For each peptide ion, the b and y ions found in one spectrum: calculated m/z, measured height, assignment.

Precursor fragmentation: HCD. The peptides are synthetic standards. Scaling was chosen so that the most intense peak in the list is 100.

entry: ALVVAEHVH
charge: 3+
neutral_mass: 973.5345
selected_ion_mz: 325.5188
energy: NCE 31
peak_list:
- m_z: 156.077
  int: 81
  label: "y1"
- m_z: 185.128
  int: 35
  label: "b2"
- m_z: 196.606
  int: 4
  label: "y3^2"
- m_z: 255.145
  int: 50
  label: "y2"
- m_z: 261.127
  int: 2
  label: "y4^2"
- m_z: 284.197
  int: 2
  label: "b3"
- m_z: 296.646
  int: 17
  label: "y5^2"
- m_z: 346.180
  int: 21
  label: "y6^2"
- m_z: 392.204
  int: 43
  label: "y3"
- m_z: 395.714
  int: 1
  label: "y7^2"
- m_z: 521.247
  int: 24
  label: "y4"
- m_z: 592.284
  int: 100
  label: "y5"
- m_z: 691.352
  int: 33
  label: "y6"

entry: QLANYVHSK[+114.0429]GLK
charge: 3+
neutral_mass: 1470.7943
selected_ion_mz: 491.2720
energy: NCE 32
peak_list:
- m_z: 147.113
  int: 32
  label: "y1"
- m_z: 242.150
  int: 5
  label: "b2"
- m_z: 260.197
  int: 6
  label: "y2"
- m_z: 313.187
  int: 2
  label: "b3"
- m_z: 317.218
  int: 16
  label: "y3"
- m_z: 392.227
  int: 58
  label: "y6^2"
- m_z: 427.230
  int: 8
  label: "b4"
- m_z: 441.761
  int: 21
  label: "y7^2"
- m_z: 523.293
  int: 39
  label: "y8^2"
- m_z: 559.356
  int: 18
  label: "y4"
- m_z: 578.299
  int: 2
  label: "b9^2"
- m_z: 580.315
  int: 45
  label: "y9^2"
- m_z: 590.293
  int: 2
  label: "b5"
- m_z: 615.833
  int: 75
  label: "y10^2"
- m_z: 646.388
  int: 79
  label: "y5"
- m_z: 663.352
  int: 2
  label: "b11^2"
- m_z: 672.375
  int: 16
  label: "y11^2"
- m_z: 783.447
  int: 100
  label: "y6"
- m_z: 882.516
  int: 30
  label: "y7"
- m_z: 1045.579
  int: 9
  label: "y8"
- m_z: 1159.622
  int: 2
  label: "y9"

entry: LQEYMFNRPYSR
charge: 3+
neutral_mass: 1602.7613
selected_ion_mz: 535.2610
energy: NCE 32
peak_list:
- m_z: 175.119
  int: 3
  label: "y1"
- m_z: 242.150
  int: 11
  label: "b2"
- m_z: 371.193
  int: 2
  label: "b3"
- m_z: 396.709
  int: 3
  label: "y6^2"
- m_z: 470.243
  int: 9
  label: "y7^2"
- m_z: 522.267
  int: 6
  label: "y4"
- m_z: 535.764
  int: 12
  label: "y8^2"
- m_z: 617.295
  int: 32
  label: "y9^2"
- m_z: 681.817
  int: 100
  label: "y10^2"
- m_z: 745.846
  int: 28
  label: "y11^2"

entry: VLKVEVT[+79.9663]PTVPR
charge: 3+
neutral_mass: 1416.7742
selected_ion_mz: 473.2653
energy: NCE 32
peak_list:
- m_z: 175.119
  int: 15
  label: "y1"
- m_z: 213.160
  int: 26
  label: "b2"
- m_z: 272.172
  int: 53
  label: "y2"
- m_z: 285.174
  int: 44
  label: "y5^2"
- m_z: 334.721
  int: 6
  label: "b6^2"
- m_z: 341.255
  int: 7
  label: "b3"
- m_z: 371.240
  int: 27
  label: "y3"
- m_z: 440.323
  int: 7
  label: "b4"
- m_z: 472.288
  int: 56
  label: "y4"
- m_z: 473.754
  int: 21
  label: "b8^2"
- m_z: 569.341
  int: 100
  label: "y5"
- m_z: 603.318
  int: 23
  label: "y10^2"
- m_z: 659.860
  int: 4
  label: "y11^2"
- m_z: 668.434
  int: 47
  label: "b6"
- m_z: 849.448
  int: 9
  label: "b7"
- m_z: 1077.534
  int: 8
  label: "y9"

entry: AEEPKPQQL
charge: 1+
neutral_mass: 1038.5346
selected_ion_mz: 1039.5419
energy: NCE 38
peak_list:
- m_z: 201.087
  int: 74
  label: "b2"
- m_z: 260.160
  int: 44
  label: "y2"
- m_z: 330.130
  int: 20
  label: "b3"
- m_z: 388.219
  int: 12
  label: "y3"
- m_z: 485.272
  int: 100
  label: "y4"
- m_z: 613.367
  int: 17
  label: "y5"
- m_z: 652.330
  int: 11
  label: "b6"
- m_z: 710.420
  int: 19
  label: "y6"

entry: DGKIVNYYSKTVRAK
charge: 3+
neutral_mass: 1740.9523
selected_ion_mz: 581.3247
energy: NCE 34
peak_list:
- m_z: 147.113
  int: 47
  label: "y1"
- m_z: 173.056
  int: 9
  label: "b2"
- m_z: 218.150
  int: 10
  label: "y2"
- m_z: 287.687
  int: 5
  label: "y5^2"
- m_z: 301.151
  int: 32
  label: "b3"
- m_z: 314.177
  int: 5
  label: "b6^2"
- m_z: 351.735
  int: 11
  label: "y6^2"
- m_z: 374.251
  int: 11
  label: "y3"
- m_z: 395.251
  int: 20
  label: "y7^2"
- m_z: 414.235
  int: 43
  label: "b4"
- m_z: 473.319
  int: 18
  label: "y4"
- m_z: 476.782
  int: 18
  label: "y8^2"
- m_z: 513.303
  int: 15
  label: "b5"
- m_z: 558.314
  int: 29
  label: "y9^2"
- m_z: 574.367
  int: 87
  label: "y5"
- m_z: 615.336
  int: 54
  label: "y10^2"
- m_z: 627.346
  int: 23
  label: "b6"
- m_z: 664.870
  int: 100
  label: "y11^2"
- m_z: 702.462
  int: 37
  label: "y6"
- m_z: 721.412
  int: 92
  label: "y12^2"
- m_z: 785.459
  int: 2
  label: "y13^2"
- m_z: 789.494
  int: 85
  label: "y7"
- m_z: 790.409
  int: 11
  label: "b7"
- m_z: 813.970
  int: 3
  label: "y14^2"
- m_z: 952.557
  int: 26
  label: "y8"
- m_z: 1115.621
  int: 8
  label: "y9"
- m_z: 1229.664
  int: 9
  label: "y10"

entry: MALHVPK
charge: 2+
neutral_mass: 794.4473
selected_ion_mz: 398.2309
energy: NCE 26
peak_list:
- m_z: 147.113
  int: 25
  label: "y1"
- m_z: 203.085
  int: 61
  label: "b2"
- m_z: 240.650
  int: 10
  label: "y4^2"
- m_z: 244.166
  int: 100
  label: "y2"
- m_z: 297.192
  int: 34
  label: "y5^2"
- m_z: 316.169
  int: 6
  label: "b3"
- m_z: 332.711
  int: 31
  label: "y6^2"
- m_z: 343.234
  int: 35
  label: "y3"
- m_z: 453.228
  int: 40
  label: "b4"
- m_z: 480.293
  int: 34
  label: "y4"
- m_z: 552.296
  int: 34
  label: "b5"
- m_z: 593.377
  int: 70
  label: "y5"
- m_z: 649.349
  int: 6
  label: "b6"
- m_z: 664.414
  int: 94
  label: "y6"

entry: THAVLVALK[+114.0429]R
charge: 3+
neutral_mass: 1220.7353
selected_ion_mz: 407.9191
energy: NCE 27
peak_list:
- m_z: 175.119
  int: 11
  label: "y1"
- m_z: 239.114
  int: 19
  label: "b2"
- m_z: 261.655
  int: 1
  label: "b5^2"
- m_z: 265.674
  int: 8
  label: "y3^2"
- m_z: 301.193
  int: 12
  label: "y4^2"
- m_z: 310.151
  int: 21
  label: "b3"
- m_z: 311.190
  int: 2
  label: "b6^2"
- m_z: 346.708
  int: 1
  label: "b7^2"
- m_z: 350.727
  int: 3
  label: "y5^2"
- m_z: 409.219
  int: 58
  label: "b4"
- m_z: 417.257
  int: 44
  label: "y2"
- m_z: 522.303
  int: 96
  label: "b5"
- m_z: 524.319
  int: 2
  label: "b9^2"
- m_z: 530.341
  int: 58
  label: "y3"
- m_z: 601.378
  int: 100
  label: "y4"
- m_z: 621.372
  int: 26
  label: "b6"
- m_z: 692.409
  int: 10
  label: "b7"
- m_z: 700.446
  int: 11
  label: "y5"
- m_z: 813.531
  int: 1
  label: "y6"

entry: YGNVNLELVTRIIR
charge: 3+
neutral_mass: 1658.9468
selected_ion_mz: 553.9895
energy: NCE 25
peak_list:
- m_z: 175.119
  int: 1
  label: "y1"
- m_z: 221.092
  int: 23
  label: "b2"
- m_z: 335.135
  int: 21
  label: "b3"
- m_z: 379.256
  int: 3
  label: "y6^2"
- m_z: 434.203
  int: 7
  label: "b4"
- m_z: 435.798
  int: 7
  label: "y7^2"
- m_z: 500.319
  int: 19
  label: "y8^2"
- m_z: 556.861
  int: 24
  label: "y9^2"
- m_z: 613.883
  int: 100
  label: "y10^2"
- m_z: 663.417
  int: 39
  label: "y11^2"
- m_z: 720.438
  int: 56
  label: "y12^2"
- m_z: 748.949
  int: 74
  label: "y13^2"

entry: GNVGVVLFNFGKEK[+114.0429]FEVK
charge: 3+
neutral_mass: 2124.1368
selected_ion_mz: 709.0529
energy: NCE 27
peak_list:
- m_z: 147.113
  int: 3
  label: "y1"
- m_z: 172.072
  int: 30
  label: "b2"
- m_z: 246.181
  int: 3
  label: "y2"
- m_z: 271.140
  int: 9
  label: "b3"
- m_z: 328.162
  int: 6
  label: "b4"
- m_z: 427.230
  int: 7
  label: "b5"
- m_z: 522.292
  int: 2
  label: "y4"
- m_z: 526.298
  int: 3
  label: "b6"
- m_z: 670.354
  int: 5
  label: "y10^2"
- m_z: 681.364
  int: 2
  label: "b13^2"
- m_z: 743.888
  int: 17
  label: "y11^2"
- m_z: 800.430
  int: 32
  label: "y12^2"
- m_z: 849.964
  int: 73
  label: "y13^2"
- m_z: 893.473
  int: 3
  label: "y6"
- m_z: 899.499
  int: 24
  label: "y14^2"
- m_z: 900.494
  int: 5
  label: "b9"
- m_z: 928.009
  int: 100
  label: "y15^2"
- m_z: 977.543
  int: 17
  label: "y16^2"
- m_z: 1078.589
  int: 4
  label: "y8"
- m_z: 1225.658
  int: 2
  label: "y9"
- m_z: 1339.700
  int: 2
  label: "y10"
- m_z: 1486.769
  int: 2
  label: "y11"

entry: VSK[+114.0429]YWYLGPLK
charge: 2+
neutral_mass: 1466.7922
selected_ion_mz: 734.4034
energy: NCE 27
peak_list:
- m_z: 147.113
  int: 29
  label: "y1"
- m_z: 187.108
  int: 5
  label: "b2"
- m_z: 357.250
  int: 9
  label: "y3"
- m_z: 414.271
  int: 32
  label: "y4"
- m_z: 429.246
  int: 16
  label: "b3"
- m_z: 527.355
  int: 20
  label: "y5"
- m_z: 592.309
  int: 19
  label: "b4"
- m_z: 641.353
  int: 52
  label: "y9^2"
- m_z: 684.869
  int: 55
  label: "y10^2"
- m_z: 690.419
  int: 33
  label: "y6"
- m_z: 778.388
  int: 11
  label: "b5"
- m_z: 876.498
  int: 61
  label: "y7"
- m_z: 941.452
  int: 5
  label: "b6"
- m_z: 1039.561
  int: 100
  label: "y8"
- m_z: 1054.536
  int: 10
  label: "b7"
- m_z: 1281.699
  int: 8
  label: "y9"
- m_z: 1321.694
  int: 15
  label: "b10"
- m_z: 1368.731
  int: 8
  label: "y10"

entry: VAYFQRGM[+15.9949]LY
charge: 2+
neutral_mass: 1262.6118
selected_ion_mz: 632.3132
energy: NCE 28
peak_list:
- m_z: 171.113
  int: 56
  label: "b2"
- m_z: 182.081
  int: 42
  label: "y1"
- m_z: 295.165
  int: 68
  label: "y2"
- m_z: 334.176
  int: 29
  label: "b3"
- m_z: 411.716
  int: 2
  label: "b7^2"
- m_z: 442.201
  int: 1
  label: "y3"
- m_z: 465.729
  int: 9
  label: "y7^2"
- m_z: 481.245
  int: 2
  label: "b4"
- m_z: 485.234
  int: 25
  label: "b8^2"
- m_z: 499.222
  int: 2
  label: "y4"
- m_z: 547.260
  int: 45
  label: "y8^2"
- m_z: 582.779
  int: 6
  label: "y9^2"
- m_z: 609.303
  int: 5
  label: "b5"
- m_z: 655.323
  int: 24
  label: "y5"
- m_z: 765.404
  int: 15
  label: "b6"
- m_z: 783.382
  int: 59
  label: "y6"
- m_z: 822.426
  int: 15
  label: "b7"
- m_z: 930.450
  int: 100
  label: "y7"
- m_z: 969.461
  int: 43
  label: "b8"
- m_z: 1082.545
  int: 12
  label: "b9"
- m_z: 1093.514
  int: 92
  label: "y8"
- m_z: 1164.551
  int: 38
  label: "y9"